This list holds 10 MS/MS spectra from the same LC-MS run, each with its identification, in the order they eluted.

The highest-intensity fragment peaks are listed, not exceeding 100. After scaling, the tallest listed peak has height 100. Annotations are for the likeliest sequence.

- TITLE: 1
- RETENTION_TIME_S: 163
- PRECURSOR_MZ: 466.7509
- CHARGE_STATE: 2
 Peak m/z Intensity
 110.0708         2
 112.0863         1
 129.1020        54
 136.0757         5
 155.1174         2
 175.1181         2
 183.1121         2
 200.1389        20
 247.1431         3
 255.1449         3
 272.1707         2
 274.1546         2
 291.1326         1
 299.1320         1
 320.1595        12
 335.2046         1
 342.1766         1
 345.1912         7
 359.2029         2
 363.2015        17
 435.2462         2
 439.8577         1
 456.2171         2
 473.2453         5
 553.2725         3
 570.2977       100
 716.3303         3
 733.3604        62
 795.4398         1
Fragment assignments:
175.1181,y(1)
272.1707,y(2)
359.2029,y(3)
473.2453,y(4)
570.2977,y(5)
733.3604,y(6)
200.1389,b(2)
363.2015,b(3)
255.1449,y(2)-NH3
342.1766,y(3)-NH3
456.2171,y(4)-NH3
553.2725,y(5)-NH3
716.3303,y(6)-NH3
183.1121,b(2)-NH3
345.1912,b(3)-H2O
335.2046,a(3)
299.1320,internal PNS
112.0863,immonium R-NH3
136.0757,immonium Y
Rank 1: AKYPNSPR
Match probability: 0.99
Alternatives: -

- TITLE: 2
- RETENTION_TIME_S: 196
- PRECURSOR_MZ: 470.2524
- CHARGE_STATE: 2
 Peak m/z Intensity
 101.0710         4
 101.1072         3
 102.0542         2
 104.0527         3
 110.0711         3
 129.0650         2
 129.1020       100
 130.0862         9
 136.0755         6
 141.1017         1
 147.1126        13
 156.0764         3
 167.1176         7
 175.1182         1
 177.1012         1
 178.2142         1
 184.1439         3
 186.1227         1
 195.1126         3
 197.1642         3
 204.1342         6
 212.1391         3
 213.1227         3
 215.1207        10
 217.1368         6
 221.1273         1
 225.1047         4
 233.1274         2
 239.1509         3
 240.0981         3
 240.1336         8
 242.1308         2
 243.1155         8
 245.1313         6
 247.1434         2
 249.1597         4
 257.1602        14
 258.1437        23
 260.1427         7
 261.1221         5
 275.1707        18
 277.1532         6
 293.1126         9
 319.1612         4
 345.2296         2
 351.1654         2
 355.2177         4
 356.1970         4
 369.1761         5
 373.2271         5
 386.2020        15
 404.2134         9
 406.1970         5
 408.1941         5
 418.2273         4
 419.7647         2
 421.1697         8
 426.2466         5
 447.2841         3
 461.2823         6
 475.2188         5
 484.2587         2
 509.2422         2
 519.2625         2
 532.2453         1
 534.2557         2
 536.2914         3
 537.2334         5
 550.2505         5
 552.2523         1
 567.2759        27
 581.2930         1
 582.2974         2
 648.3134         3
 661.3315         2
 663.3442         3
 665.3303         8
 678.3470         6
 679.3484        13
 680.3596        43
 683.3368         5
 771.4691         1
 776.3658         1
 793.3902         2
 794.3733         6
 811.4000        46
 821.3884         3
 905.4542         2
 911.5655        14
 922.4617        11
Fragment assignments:
147.1126,y(1)
275.1707,y(2)
404.2134,y(3)
567.2759,y(4)
680.3596,y(5)
811.4000,y(6)
260.1427,b(2)
373.2271,b(3)
536.2914,b(4)
665.3303,b(5)
793.3902,b(6)
129.1020,y(1)-H2O
130.0862,y(1)-NH3
257.1602,y(2)-H2O
258.1437,y(2)-NH3
386.2020,y(3)-H2O
550.2505,y(4)-NH3
794.3733,y(6)-NH3
242.1308,b(2)-H2O
243.1155,b(2)-NH3
355.2177,b(3)-H2O
356.1970,b(3)-NH3
519.2625,b(4)-NH3
776.3658,b(6)-NH3
101.1072,a(1)
345.2296,a(3)
217.1368,internal MI-CO
245.1313,internal MI
249.1597,internal IY-CO
277.1532,internal IY
293.1126,internal YE
406.1970,internal IYE
408.1941,internal MIY
421.1697,internal YEQ
534.2557,internal IYEQ
537.2334,internal MIYE
101.0710,immonium Q
102.0542,immonium E
104.0527,immonium M
136.0755,immonium Y
Rank 1: KMIYEQK
Match probability: 0.99
Alternatives: -

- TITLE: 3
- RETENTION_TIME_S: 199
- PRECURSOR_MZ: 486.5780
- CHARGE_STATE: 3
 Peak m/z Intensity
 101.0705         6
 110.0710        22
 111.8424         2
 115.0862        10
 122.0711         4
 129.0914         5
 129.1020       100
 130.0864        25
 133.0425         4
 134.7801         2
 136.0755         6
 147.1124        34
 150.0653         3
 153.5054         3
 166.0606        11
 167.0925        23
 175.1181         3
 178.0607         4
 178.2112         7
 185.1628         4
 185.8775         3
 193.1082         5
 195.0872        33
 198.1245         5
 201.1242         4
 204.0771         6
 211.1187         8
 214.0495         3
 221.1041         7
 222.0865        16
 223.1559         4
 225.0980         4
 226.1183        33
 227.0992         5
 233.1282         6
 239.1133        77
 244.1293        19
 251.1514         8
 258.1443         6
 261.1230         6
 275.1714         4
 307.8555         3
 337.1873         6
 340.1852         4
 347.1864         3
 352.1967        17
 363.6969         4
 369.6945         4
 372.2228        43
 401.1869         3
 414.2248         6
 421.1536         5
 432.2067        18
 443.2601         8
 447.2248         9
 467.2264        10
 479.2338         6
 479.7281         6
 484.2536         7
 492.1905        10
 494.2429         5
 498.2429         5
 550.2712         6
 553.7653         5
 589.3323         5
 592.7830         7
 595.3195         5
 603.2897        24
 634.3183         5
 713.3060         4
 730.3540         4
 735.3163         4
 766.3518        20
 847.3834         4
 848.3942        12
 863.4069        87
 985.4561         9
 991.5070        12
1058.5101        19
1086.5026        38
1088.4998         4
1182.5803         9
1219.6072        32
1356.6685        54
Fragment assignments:
147.1124,y(1)
275.1714,y(2)
372.2228,y(3)
443.2601,y(4)
603.2897,y(5)
766.3518,y(6)
863.4069,y(7)
432.2067,y(7)++
991.5070,y(8)
553.7653,y(9)++
1219.6072,y(10)
1356.6685,y(11)
239.1133,b(2)
352.1967,b(3)
467.2264,b(4)
595.3195,b(5)
1086.5026,b(9)
129.1020,y(1)-H2O
130.0864,y(1)-NH3
258.1443,y(2)-NH3
221.1041,b(2)-H2O
211.1187,a(2)
1058.5101,a(9)
198.1245,internal PQ-CO
223.1559,internal HL-CO
226.1183,internal PQ
233.1282,internal PY-CO
244.1293,internal DK
251.1514,internal HL
261.1230,internal PY
421.1536,internal PYC(+57.02)
492.1905,internal PYC(+57.02)A
101.0705,immonium Q
110.0710,immonium H
133.0425,immonium C(cam)
136.0755,immonium Y
Rank 1: THLDKPYC(+57.02)APQK
Match probability: 0.99
Alternatives: -

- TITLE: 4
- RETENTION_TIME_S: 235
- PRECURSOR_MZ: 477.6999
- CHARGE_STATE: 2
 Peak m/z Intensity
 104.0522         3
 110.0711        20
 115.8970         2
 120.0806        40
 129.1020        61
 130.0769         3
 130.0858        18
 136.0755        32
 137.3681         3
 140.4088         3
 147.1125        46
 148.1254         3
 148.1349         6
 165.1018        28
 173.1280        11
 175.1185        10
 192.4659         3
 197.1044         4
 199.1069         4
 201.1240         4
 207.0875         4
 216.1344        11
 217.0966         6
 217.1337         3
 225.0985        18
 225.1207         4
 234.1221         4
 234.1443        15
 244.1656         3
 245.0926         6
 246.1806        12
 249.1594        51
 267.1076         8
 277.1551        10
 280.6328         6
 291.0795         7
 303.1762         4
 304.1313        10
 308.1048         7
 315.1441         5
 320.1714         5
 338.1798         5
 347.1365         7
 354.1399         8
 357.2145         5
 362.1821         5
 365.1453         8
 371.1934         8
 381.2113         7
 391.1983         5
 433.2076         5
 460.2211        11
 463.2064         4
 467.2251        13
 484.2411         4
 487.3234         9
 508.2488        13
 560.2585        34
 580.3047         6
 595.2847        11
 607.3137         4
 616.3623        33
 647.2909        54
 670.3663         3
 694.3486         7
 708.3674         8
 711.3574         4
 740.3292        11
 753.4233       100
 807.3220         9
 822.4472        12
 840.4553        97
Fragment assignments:
175.1185,y(1)
303.1762,y(2)
463.2064,y(3)
560.2585,y(4)
280.6328,y(4)++
647.2909,y(5)
807.3220,y(6)
308.1048,b(2)
315.1441,y(5)-H2O++
120.0806,immonium F
Rank 1: FC(+57.02)SPC(+57.02)QR
Match probability: 0.99
Alternatives: -

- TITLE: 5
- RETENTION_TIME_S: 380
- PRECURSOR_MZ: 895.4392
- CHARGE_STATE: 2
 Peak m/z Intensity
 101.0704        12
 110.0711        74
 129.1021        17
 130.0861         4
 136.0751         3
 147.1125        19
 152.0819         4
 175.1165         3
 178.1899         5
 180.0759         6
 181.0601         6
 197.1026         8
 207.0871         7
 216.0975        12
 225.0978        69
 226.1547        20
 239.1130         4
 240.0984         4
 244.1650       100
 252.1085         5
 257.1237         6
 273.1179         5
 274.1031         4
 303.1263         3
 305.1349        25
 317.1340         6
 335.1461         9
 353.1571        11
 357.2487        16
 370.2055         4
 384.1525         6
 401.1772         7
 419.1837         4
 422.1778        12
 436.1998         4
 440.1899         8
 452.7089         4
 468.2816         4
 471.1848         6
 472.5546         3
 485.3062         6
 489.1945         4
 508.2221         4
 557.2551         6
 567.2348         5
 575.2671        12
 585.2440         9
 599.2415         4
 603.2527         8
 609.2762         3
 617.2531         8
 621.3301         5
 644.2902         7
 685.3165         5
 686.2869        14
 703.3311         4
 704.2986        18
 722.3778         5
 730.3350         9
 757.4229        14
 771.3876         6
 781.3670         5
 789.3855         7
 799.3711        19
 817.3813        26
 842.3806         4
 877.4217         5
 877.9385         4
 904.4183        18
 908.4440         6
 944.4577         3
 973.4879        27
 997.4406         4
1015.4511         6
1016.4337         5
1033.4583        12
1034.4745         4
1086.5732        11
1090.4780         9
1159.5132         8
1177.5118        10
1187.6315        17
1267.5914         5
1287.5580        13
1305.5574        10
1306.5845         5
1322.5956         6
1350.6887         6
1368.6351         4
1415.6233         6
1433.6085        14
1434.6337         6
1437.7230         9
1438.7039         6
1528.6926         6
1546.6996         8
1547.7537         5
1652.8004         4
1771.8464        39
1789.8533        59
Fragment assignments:
147.1125,y(1)
244.1650,y(2)
357.2487,y(3)
485.3062,y(4)
757.4229,y(7)
973.4879,y(9)
1086.5732,y(10)
1187.6315,y(11)
1350.6887,y(12)
1437.7230,y(13)
1652.8004,y(15)
225.0978,b(2)
353.1571,b(3)
440.1899,b(4)
603.2527,b(5)
704.2986,b(6)
817.3813,b(7)
904.4183,b(8)
452.7089,b(8)++
1033.4583,b(9)
1090.4780,b(10)
1177.5118,b(11)
1305.5574,b(12)
1433.6085,b(13)
1546.6996,b(14)
129.1021,y(1)-H2O
130.0861,y(1)-NH3
226.1547,y(2)-H2O
468.2816,y(4)-NH3
1547.7537,y(14)-H2O
207.0871,b(2)-H2O
335.1461,b(3)-H2O
422.1778,b(4)-H2O
585.2440,b(5)-H2O
686.2869,b(6)-H2O
799.3711,b(7)-H2O
1015.4511,b(9)-H2O
1016.4337,b(9)-NH3
508.2221,b(9)-H2O++
1159.5132,b(11)-H2O
1287.5580,b(12)-H2O
644.2902,b(12)-H2O++
1415.6233,b(13)-H2O
1528.6926,b(14)-H2O
197.1026,a(2)
789.3855,a(7)
216.0975,internal SQ
257.1237,internal QQ
273.1179,internal GSQ
274.1031,internal SEG
370.2055,internal QQL
401.1772,internal GSQQ
101.0704,immonium Q
110.0711,immonium H
136.0751,immonium Y
Rank 1: HSQSYTLSEGSQQLPK
Match probability: 0.99
Alternatives: -

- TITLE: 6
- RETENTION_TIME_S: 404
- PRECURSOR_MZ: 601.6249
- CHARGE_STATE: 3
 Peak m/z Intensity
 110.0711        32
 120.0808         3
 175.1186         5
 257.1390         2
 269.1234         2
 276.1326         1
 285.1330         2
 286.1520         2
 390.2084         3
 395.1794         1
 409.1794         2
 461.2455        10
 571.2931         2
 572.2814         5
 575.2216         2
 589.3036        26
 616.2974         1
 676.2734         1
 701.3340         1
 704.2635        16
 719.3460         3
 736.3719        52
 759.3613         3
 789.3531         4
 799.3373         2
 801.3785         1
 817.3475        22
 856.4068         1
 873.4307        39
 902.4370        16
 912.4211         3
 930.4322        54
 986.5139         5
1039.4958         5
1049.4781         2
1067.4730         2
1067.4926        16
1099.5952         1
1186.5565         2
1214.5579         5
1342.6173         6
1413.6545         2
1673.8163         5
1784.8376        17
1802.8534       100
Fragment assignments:
175.1186,y(1)
390.2084,y(3)
461.2455,y(4)
589.3036,y(5)
736.3719,y(6)
873.4307,y(7)
986.5139,y(8)
1099.5952,y(9)
759.3613,y(12)++
1673.8163,y(13)
286.1520,b(2)
575.2216,b(4)
704.2635,b(5)
817.3475,b(6)
409.1794,b(6)++
930.4322,b(7)
1067.4926,b(8)
1214.5579,b(9)
1342.6173,b(10)
1413.6545,b(11)
571.2931,y(5)-H2O
572.2814,y(5)-NH3
719.3460,y(6)-NH3
856.4068,y(7)-NH3
269.1234,b(2)-NH3
799.3373,b(6)-H2O
912.4211,b(7)-H2O
1049.4781,b(8)-H2O
676.2734,a(5)
789.3531,a(6)
902.4370,a(7)
1039.4958,a(8)
1186.5565,a(9)
1802.8534,precursor
257.1390,internal HF-CO
276.1326,internal FQ
285.1330,internal HF
110.0711,immonium H
120.0808,immonium F
Rank 1: ERC(+57.02)EELLHFQASQR
Match probability: 0.99
Alternatives: -

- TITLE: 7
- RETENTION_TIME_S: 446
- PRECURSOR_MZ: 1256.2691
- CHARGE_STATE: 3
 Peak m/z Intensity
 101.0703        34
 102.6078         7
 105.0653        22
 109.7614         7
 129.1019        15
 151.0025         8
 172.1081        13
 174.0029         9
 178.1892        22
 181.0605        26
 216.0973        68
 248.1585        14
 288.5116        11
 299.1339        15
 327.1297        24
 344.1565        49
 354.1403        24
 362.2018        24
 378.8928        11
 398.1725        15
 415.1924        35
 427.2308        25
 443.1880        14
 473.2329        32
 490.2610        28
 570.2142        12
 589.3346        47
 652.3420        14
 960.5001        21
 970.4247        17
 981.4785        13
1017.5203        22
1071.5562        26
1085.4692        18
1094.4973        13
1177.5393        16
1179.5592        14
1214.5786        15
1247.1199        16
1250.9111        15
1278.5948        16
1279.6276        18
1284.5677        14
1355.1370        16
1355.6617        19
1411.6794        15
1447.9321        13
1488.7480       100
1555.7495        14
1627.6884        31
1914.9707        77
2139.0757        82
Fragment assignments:
248.1585,y(2)
362.2018,y(3)
490.2610,y(4)
589.3346,y(5)
960.5001,y(10)
1017.5203,y(11)
1278.5948,y(13)
1488.7480,y(15)
1914.9707,y(19)
1247.1199,y(24)++
1355.1370,y(26)++
1411.6794,y(27)++
216.0973,b(2)
344.1565,b(3)
415.1924,b(4)
1627.6884,b(15)
129.1019,y(1)-H2O
473.2329,y(4)-NH3
327.1297,b(3)-NH3
398.1725,b(4)-NH3
1179.5592,b(22)-H2O++
299.1339,internal PSN
354.1403,internal SEH
427.2308,internal PSNK
443.1880,internal QAQD
652.3420,internal PQPSNK
101.0703,immonium Q
Rank 1: SQQAQDTSVISEHTDPQPSNKPLTC(+57.02)GGGSGIVQNTK
Match probability: 0.90
Alternatives: -

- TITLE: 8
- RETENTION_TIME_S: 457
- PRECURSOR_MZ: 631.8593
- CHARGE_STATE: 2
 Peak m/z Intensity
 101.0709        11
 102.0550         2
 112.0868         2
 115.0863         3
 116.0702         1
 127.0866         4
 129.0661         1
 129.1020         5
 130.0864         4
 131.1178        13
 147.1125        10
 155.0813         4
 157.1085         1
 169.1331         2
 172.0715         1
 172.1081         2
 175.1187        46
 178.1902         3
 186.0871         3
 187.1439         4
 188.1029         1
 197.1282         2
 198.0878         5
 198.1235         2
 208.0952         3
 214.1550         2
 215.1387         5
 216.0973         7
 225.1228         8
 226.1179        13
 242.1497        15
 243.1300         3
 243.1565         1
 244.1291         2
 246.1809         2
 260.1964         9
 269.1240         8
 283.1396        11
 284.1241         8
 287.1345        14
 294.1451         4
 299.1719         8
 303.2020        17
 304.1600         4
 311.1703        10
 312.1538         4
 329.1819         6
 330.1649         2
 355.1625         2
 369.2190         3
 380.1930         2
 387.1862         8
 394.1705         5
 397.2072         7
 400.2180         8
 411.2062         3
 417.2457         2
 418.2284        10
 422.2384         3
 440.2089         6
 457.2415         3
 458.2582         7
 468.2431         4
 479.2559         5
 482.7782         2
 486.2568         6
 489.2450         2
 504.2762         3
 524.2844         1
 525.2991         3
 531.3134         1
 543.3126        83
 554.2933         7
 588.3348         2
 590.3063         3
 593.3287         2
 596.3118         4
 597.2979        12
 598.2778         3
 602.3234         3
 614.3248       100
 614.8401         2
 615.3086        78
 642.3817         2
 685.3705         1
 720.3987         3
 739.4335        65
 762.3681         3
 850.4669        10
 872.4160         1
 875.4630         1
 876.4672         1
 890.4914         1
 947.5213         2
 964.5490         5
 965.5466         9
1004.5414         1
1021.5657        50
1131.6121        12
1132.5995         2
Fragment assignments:
147.1125,y(1)
260.1964,y(2)
543.3126,y(5)
642.3817,y(6)
739.4335,y(7)
964.5490,y(9)
482.7782,y(9)++
1021.5657,y(10)
242.1497,b(2)
299.1719,b(3)
524.2844,b(5)
720.3987,b(7)
129.1020,y(1)-H2O
130.0864,y(1)-NH3
525.2991,y(5)-H2O
850.4669,y(8)-NH3
947.5213,y(9)-NH3
1004.5414,y(10)-NH3
1131.6121,y(11)-H2O
1132.5995,y(11)-NH3
225.1228,b(2)-NH3
214.1550,a(2)
283.1396,internal QGP
284.1241,internal PGE
380.1930,internal GPQP
397.2072,internal PGEI
422.2384,internal PQPV
593.3287,internal PVPGEI
101.0709,immonium Q
102.0550,immonium E
Rank 1: IQGPQPVPGEIK
Match probability: 0.99
Alternatives: -

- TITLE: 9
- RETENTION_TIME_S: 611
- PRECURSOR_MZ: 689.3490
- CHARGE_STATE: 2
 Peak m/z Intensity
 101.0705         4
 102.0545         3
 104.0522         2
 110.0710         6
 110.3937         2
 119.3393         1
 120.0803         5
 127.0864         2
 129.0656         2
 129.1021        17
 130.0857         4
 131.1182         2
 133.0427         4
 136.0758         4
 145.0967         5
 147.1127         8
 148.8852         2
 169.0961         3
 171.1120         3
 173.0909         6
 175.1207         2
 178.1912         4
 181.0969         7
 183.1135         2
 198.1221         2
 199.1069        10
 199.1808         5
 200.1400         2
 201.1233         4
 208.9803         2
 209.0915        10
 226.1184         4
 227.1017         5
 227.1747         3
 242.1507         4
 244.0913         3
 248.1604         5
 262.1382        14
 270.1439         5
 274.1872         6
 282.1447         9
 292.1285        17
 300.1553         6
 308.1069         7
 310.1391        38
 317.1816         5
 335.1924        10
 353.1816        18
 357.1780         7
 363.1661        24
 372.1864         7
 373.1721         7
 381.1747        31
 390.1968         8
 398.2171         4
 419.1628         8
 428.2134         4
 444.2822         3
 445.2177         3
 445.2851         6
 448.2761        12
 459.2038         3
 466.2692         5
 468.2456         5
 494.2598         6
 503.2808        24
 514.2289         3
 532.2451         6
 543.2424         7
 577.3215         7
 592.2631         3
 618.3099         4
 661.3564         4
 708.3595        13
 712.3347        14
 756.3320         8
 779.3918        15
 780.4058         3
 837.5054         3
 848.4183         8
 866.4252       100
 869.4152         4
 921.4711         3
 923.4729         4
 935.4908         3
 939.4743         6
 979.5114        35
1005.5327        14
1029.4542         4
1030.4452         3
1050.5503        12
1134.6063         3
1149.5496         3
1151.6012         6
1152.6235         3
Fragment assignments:
147.1127,y(1)
248.1604,y(2)
335.1924,y(3)
448.2761,y(4)
577.3215,y(5)
708.3595,y(6)
779.3918,y(7)
866.4252,y(8)
979.5114,y(9)
1050.5503,y(10)
1151.6012,y(11)
227.1017,b(2)
129.1021,y(1)-H2O
130.0857,y(1)-NH3
317.1816,y(3)-H2O
848.4183,y(8)-H2O
209.0915,b(2)-H2O
310.1391,b(3)-H2O
381.1747,b(4)-H2O
494.2598,b(5)-H2O
102.0545,a(1)
199.1069,a(2)
300.1553,a(3)
145.0967,internal TA-CO
173.0909,internal TA
183.1135,internal IS-H2O
201.1233,internal IS
270.1439,internal PTA
104.0522,immonium M
Rank 1: EPTAISAMELSTK
Match probability: 0.99
Alternatives: -

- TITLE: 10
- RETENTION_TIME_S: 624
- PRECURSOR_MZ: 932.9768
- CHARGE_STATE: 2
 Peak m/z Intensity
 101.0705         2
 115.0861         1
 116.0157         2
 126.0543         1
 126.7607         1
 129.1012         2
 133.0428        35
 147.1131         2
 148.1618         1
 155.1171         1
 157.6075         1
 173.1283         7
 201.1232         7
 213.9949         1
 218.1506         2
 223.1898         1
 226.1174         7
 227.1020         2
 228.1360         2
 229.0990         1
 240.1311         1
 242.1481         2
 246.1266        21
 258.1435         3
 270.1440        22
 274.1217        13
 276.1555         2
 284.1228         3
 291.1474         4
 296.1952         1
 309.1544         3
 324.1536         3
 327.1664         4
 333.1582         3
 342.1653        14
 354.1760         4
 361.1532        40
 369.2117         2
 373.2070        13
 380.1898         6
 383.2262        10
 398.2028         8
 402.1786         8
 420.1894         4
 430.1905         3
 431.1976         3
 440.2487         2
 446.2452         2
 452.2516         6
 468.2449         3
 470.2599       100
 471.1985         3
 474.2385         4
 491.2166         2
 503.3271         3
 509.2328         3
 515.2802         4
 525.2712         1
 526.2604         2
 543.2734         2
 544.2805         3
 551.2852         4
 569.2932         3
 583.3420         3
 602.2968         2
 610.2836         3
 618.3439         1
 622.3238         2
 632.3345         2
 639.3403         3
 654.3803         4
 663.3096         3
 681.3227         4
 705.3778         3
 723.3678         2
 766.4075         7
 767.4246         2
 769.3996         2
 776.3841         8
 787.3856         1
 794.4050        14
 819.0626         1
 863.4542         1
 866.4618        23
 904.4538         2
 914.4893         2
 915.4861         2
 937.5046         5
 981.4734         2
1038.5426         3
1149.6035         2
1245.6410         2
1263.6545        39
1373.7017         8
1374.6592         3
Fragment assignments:
147.1131,y(1)
276.1555,y(2)
373.2070,y(3)
470.2599,y(4)
583.3420,y(5)
654.3803,y(6)
769.3996,y(7)
866.4618,y(8)
937.5046,y(9)
1038.5426,y(10)
1263.6545,y(12)
632.3345,y(12)++
201.1232,b(2)
361.1532,b(3)
474.2385,b(4)
602.2968,b(5)
129.1012,y(1)-H2O
258.1435,y(2)-H2O
452.2516,y(4)-H2O
1245.6410,y(12)-H2O
1373.7017,y(13)-H2O
981.4734,b(9)-H2O
173.1283,a(2)
333.1582,a(3)
446.2452,a(4)
226.1174,internal QP
227.1020,internal PE
242.1481,internal IQ
246.1266,internal LC(+57.02)-CO
270.1440,internal TAP
274.1217,internal LC(+57.02)
284.1228,internal APD
309.1544,internal PQT-H2O
324.1536,internal PPE
327.1664,internal PQT
354.1760,internal QPQ
398.2028,internal PQTA
402.1786,internal C(+57.02)IQ
610.2836,internal PQTAPD
101.0705,immonium Q
133.0428,immonium C(cam)
Rank 1: SLC(+57.02)IQPQTAPDALPPEK
Match probability: 0.99
Alternatives: -

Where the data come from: The protein sample was treated with trypsin for digestion. Instrument = Orbitrap Fusion Lumos.